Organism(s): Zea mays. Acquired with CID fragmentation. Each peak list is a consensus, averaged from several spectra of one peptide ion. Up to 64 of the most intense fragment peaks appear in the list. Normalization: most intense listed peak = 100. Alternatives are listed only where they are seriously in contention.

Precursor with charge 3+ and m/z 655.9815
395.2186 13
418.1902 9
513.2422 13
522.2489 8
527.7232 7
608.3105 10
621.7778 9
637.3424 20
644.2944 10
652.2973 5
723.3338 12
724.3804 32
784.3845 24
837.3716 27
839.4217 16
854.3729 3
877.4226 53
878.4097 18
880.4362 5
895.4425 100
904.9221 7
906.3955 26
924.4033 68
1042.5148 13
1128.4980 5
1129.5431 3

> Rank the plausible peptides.
AAQTHVDNSFGNSLEFTK - 99%

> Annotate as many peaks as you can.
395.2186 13 y3
418.1902 9 none
513.2422 13 y9-NH3(2+)
522.2489 8 none
527.7232 7 b10-NH3(2+)
608.3105 10 b6
621.7778 9 b12(2+)
637.3424 20 y5
644.2944 10 none
652.2973 5 none
723.3338 12 b7
724.3804 32 y6
784.3845 24 none
837.3716 27 b8
839.4217 16 none
854.3729 3 none
877.4226 53 y8-H2O
878.4097 18 y8-NH3
880.4362 5 none
895.4425 100 y8
904.9221 7 none
906.3955 26 b9-H2O
924.4033 68 b9
1042.5148 13 y9
1128.4980 5 b11
1129.5431 3 y10

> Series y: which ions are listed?
y3, y5, y6, y8, y9 and y10.